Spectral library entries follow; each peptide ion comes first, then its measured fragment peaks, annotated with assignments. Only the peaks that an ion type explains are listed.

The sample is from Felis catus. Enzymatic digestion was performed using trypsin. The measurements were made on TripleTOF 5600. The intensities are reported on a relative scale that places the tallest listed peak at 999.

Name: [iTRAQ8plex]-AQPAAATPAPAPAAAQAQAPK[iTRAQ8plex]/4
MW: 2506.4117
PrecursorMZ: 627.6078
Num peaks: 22
240.136 406 int PAA
271.139 87 int AAQ
311.173 224 int PAAA
337.187 304 int PAPA
376.249 393 b1
408.224 193 int PAPAA
439.232 116 int PAAAQ
451.324 207 y1
476.310 125 a2
504.310 112 b2
548.362 999 y2
601.360 288 b3
619.412 112 y3
672.398 275 b4
730.440 122 y4-NH3
743.441 147 b5
814.470 249 b6
818.504 80 y5
898.500 70 b7-NH3
915.532 101 b7
1065.604 67 b9-H2O
1233.691 119 b11-H2O
Estimated confidence: secure

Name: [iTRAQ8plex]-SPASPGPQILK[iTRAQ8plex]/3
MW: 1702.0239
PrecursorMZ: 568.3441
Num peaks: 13
305.210 296 whole tag
380.194 326 int PGPQ
392.239 999 b1
451.316 765 y1
560.334 234 b3
564.402 690 y2
629.347 456 b4-H2O
647.358 605 b4
647.399 106 y10-H2O++
677.485 204 y3
801.433 302 b6
1026.540 105 b8
1056.667 111 y7
Estimated confidence: secure

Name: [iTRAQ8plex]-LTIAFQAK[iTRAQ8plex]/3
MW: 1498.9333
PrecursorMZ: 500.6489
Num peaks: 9
305.210 93 whole tag
418.293 528 b1
451.313 999 y1
519.344 400 b2
522.349 210 y2
614.419 112 b3-H2O
632.417 355 b3
633.386 98 y3-NH3
703.460 287 b4
Estimated confidence: secure

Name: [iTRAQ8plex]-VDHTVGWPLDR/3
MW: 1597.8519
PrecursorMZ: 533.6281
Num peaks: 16
110.073 999 imm H
158.094 157 y1-NH3
159.093 269 imm W
175.120 692 y1
290.147 95 y2
404.278 205 b1
483.256 260 y4-NH3
500.281 330 y4
519.306 874 b2
628.362 93 a3
656.368 265 b3
739.399 182 b4-H2O
743.377 371 y6
757.402 107 b4
842.462 278 y7
943.488 91 y8
Estimated confidence: probable

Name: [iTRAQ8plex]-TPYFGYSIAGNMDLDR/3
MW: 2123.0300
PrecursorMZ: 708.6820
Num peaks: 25
136.075 999 imm Y
158.091 122 y1-NH3
173.127 166 int SI-CO
175.118 618 y1
201.122 150 int SI
233.126 113 int PY-CO
261.121 78 int PY
273.118 142 y2-NH3
290.146 86 y2
308.123 76 int GYS
386.201 70 y3-NH3
403.230 397 y3
406.255 726 b1
518.263 127 y4
638.388 102 a3
649.301 245 y5
666.375 455 b3
763.335 72 y6
813.454 151 b4
820.364 204 y7
870.473 234 b5
891.396 496 y8
1004.473 80 y9
1091.509 81 y10
1102.548 119 b7-H2O
Estimated confidence: secure

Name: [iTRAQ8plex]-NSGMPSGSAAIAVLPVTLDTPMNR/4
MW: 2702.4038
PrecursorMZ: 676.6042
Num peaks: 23
104.053 109 imm M
169.135 270 int PV-CO
175.119 320 y1
185.129 106 int AI
197.129 180 int PV
298.176 127 int PVT
305.213 195 whole tag
419.252 227 b1
471.219 291 int PSGSAA
500.219 123 y4-NH3
517.257 317 y4
545.295 190 b3-H2O
563.307 749 b3
618.312 567 y5
694.340 999 b4
733.341 259 y6
846.413 122 y7
947.451 190 y8
1004.471 133 b8-H2O
1046.542 124 y9
1125.578 89 y10-H2O
1143.585 394 y10
1164.553 169 b10
Estimated confidence: secure